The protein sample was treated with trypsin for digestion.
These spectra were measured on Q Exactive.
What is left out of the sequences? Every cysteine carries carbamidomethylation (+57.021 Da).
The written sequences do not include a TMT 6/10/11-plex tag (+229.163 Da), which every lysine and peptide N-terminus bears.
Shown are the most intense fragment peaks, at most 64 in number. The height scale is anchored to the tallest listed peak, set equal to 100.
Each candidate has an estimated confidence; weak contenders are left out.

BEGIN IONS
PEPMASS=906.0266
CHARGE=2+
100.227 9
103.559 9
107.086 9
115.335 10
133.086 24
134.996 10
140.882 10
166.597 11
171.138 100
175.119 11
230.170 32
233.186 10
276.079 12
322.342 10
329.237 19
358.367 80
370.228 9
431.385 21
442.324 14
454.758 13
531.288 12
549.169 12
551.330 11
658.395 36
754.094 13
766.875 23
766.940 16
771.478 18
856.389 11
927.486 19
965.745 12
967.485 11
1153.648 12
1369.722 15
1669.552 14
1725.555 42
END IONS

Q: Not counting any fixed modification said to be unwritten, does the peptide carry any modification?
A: None to report.

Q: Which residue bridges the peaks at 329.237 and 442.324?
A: The gap is 113.087, which matches leucine or isoleucine (L/I), residue mass 113.084.

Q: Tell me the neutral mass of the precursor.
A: The calculation (m/z − 1.00728) × 2 returns 1810.039 Da.

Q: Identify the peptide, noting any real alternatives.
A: VLTDILPAIDNIER, probability 0.99

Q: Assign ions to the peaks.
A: {"175.119": "y1", "230.170": "whole tag", "329.237": "b1", "442.324": "b2", "531.288": "y4", "658.395": "b4", "771.478": "b5", "927.486": "y8", "1153.648": "y10", "1369.722": "y12"}